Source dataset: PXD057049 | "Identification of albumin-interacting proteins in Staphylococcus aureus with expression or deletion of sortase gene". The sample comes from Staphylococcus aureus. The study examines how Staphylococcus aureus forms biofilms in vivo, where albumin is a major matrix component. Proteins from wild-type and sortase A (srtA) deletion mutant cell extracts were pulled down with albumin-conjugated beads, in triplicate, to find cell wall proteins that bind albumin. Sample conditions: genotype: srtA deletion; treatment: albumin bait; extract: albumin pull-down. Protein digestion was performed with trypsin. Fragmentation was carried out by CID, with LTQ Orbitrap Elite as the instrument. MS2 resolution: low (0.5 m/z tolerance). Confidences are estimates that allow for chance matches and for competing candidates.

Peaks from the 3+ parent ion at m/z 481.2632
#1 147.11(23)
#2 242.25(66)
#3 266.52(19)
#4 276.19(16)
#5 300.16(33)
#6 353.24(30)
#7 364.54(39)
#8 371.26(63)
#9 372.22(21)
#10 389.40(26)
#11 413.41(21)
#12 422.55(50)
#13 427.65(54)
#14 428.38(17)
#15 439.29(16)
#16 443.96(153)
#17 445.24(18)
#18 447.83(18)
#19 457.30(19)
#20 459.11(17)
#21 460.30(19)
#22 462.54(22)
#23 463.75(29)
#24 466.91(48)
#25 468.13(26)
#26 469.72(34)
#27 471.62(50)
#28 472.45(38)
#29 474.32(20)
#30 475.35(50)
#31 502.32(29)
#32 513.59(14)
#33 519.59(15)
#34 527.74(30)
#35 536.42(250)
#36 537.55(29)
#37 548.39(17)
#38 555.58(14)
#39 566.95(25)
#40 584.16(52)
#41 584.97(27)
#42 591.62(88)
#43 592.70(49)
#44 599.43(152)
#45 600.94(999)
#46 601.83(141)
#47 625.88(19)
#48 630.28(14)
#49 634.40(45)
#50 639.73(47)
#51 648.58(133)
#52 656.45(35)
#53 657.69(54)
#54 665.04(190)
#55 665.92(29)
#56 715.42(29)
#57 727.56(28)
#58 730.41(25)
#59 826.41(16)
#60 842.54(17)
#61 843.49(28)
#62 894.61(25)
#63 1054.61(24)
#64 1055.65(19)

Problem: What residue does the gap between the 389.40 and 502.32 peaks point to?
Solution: Gap 112.92: leucine or isoleucine (L/I), residue mass 113.08.

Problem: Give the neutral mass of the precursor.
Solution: That works out to 1440.768 Da: (m/z − 1.00728) × 3.

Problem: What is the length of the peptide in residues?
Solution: It has 12 residues.

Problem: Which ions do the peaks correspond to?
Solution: y1 147.11, y3 389.40, y4 502.32, y5 599.43, b7 843.49, b11 2+ 648.58, y3-H2O 371.26

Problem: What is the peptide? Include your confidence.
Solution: HHPLTQEPLIEK
Confidence: 0.99

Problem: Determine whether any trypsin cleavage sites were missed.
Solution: No site was missed.

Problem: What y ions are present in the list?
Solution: y1, y3, y4 and y5.